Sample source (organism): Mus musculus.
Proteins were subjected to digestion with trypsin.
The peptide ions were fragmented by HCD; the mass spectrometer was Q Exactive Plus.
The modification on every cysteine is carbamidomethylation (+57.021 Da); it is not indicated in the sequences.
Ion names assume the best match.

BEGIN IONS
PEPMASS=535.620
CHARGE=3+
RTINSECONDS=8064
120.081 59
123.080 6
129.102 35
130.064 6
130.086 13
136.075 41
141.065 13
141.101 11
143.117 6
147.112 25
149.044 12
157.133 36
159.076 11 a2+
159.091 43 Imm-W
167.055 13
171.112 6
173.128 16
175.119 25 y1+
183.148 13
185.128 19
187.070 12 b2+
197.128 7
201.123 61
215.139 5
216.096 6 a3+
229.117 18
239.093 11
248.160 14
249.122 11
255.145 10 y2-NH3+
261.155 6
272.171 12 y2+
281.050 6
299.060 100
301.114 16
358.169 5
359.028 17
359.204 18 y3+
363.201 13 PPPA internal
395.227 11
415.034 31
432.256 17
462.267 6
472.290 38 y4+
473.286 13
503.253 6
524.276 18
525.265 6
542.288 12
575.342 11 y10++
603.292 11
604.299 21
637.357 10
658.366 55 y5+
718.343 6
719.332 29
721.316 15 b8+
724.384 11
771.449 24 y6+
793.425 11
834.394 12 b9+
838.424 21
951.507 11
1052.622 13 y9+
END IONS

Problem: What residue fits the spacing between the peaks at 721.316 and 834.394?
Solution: The difference is 113.078, which corresponds to leucine or isoleucine (L/I), residue mass 113.084.

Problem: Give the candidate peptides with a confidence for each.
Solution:
1. ADGDPPPAILWLSPR - confident

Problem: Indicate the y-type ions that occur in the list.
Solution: y1, y2, y3, y4, y5, y6, y9 and y10.

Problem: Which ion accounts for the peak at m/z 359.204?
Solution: m/z 359.204 corresponds to y3+, i.e. the last 3 residues (SPR), charge 1+.

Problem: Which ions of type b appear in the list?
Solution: b2, b8 and b9.

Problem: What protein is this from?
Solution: Leucine-rich repeat and immunoglobulin-like domain-containing nogo receptor-interacting protein 1 (Lingo1, Q9D1T0), residues 442 to 456.